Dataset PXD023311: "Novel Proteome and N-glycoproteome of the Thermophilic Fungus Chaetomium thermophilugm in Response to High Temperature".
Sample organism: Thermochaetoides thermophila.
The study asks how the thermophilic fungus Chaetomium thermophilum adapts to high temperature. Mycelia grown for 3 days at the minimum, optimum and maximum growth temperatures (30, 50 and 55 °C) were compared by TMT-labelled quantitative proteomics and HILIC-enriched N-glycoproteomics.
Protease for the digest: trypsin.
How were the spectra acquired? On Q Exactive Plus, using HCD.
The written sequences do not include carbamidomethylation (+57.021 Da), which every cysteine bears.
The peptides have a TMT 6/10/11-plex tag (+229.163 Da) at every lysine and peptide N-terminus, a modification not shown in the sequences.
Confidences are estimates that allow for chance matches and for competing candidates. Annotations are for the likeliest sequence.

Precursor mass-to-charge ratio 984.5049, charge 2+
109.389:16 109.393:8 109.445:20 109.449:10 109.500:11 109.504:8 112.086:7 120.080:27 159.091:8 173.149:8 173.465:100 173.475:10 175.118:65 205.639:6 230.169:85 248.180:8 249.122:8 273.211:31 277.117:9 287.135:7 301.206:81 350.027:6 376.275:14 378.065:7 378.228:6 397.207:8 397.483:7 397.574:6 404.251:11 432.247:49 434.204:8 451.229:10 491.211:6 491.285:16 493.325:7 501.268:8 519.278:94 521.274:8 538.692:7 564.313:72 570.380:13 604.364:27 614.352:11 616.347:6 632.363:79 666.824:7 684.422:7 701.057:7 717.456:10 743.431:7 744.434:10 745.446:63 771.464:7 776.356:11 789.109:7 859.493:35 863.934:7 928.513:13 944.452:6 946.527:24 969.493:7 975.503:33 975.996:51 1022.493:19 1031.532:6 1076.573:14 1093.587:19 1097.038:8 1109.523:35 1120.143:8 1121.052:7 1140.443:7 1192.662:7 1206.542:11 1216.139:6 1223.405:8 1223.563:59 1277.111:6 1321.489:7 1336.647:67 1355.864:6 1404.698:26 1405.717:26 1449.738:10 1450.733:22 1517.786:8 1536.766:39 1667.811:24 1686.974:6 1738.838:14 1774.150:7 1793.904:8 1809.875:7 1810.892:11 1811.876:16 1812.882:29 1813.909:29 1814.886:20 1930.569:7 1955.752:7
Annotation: [(175.118, "y1 +R"), (451.229, "y3 +FE"), (564.313, "y4 +I"), (776.356, "y6 +N(-nh3)D"), (1022.493, "y8 +FV"), (1109.523, "y9 +S"), (1223.563, "y10 +N"), (1336.647, "y11 +L"), (1449.738, "y12 +I"), (1536.766, "y13 +S"), (1667.811, "y14 +M"), (301.206, "b1 +A"), (432.247, "b2 +M"), (519.278, "b3 +S"), (632.363, "b4 +I"), (745.446, "b5 +L"), (859.493, "b6 +N"), (946.527, "b7 +S"), (1093.587, "b8 +F"), (1192.662, "b9 +V"), (1404.698, "b11 +N(-nh3)D"), (1517.786, "b12 +I"), (1793.904, "b14 +FE"), (287.135, "y2-NH3"), (434.204, "y3-NH3"), (1206.542, "y10-NH3"), (501.268, "b3-H2O"), (614.352, "b4-H2O"), (928.513, "b7-H2O"), (1076.573, "b8-NH3"), (273.211, "a1"), (404.251, "a2"), (491.285, "a3"), (604.364, "a4"), (717.456, "a5"), (975.503, "precursor-H2O(2+)"), (975.996, "precursor-NH3(2+)"), (249.122, "FE-CO internal"), (277.117, "FE internal"), (112.086, "immonium R-NH3"), (120.080, "immonium F"), (230.169, "whole tag")]
Peptide call: AMSILNSFVN(-nh3)DIFER
P(correct): 75%
Neutral mass: 1966.995 Da